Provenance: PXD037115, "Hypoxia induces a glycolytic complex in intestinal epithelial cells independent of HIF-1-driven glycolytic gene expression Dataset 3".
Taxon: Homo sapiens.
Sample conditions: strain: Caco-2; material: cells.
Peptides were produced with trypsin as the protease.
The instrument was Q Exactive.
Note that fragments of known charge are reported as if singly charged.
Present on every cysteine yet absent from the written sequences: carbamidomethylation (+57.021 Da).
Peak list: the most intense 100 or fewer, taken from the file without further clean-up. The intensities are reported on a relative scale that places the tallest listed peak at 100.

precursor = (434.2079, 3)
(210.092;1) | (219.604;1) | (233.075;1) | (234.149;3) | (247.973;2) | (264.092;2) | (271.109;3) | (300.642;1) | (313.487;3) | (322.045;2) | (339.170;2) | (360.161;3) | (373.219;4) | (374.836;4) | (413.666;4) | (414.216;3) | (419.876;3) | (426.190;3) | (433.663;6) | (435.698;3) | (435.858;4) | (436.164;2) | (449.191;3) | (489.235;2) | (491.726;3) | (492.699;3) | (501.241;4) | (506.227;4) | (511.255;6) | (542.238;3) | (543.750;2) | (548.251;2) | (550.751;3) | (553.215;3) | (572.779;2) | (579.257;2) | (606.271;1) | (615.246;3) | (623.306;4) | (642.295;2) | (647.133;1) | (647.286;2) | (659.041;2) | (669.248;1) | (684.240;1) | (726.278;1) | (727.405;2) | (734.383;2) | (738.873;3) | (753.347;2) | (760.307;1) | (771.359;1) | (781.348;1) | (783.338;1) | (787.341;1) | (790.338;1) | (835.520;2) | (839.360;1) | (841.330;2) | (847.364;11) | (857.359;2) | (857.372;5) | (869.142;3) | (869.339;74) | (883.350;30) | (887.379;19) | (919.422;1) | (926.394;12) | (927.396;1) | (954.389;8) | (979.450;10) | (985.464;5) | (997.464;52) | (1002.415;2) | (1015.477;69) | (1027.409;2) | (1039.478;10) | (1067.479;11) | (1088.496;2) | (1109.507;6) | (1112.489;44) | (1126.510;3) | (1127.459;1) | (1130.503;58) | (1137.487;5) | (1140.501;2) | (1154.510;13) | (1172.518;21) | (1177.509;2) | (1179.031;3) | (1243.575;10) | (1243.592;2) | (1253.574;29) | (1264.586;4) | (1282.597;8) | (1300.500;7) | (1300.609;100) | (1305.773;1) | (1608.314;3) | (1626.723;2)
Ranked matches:
1. GIDPFSLDALSK + a calcium ion in place of two protons (+37.947 Da) (site open) (90%)
Species: Homo sapiens; Observed mass: 1299.602 Da
Fragment matches: y2 = 234.149, y7 = 771.359, y9 = 1015.477, y10 = 1130.503, y11 = 1243.592, b8 = 883.350, b9 = 954.389, b10 = 1067.479, b11 = 1154.510, y7-H2O = 753.347, y9-H2O = 997.464, y10-H2O = 1112.489, a9 = 926.394, a10 = 1039.478, a11 = 1126.510, precursor = 1300.609, a9 M+1 = 927.396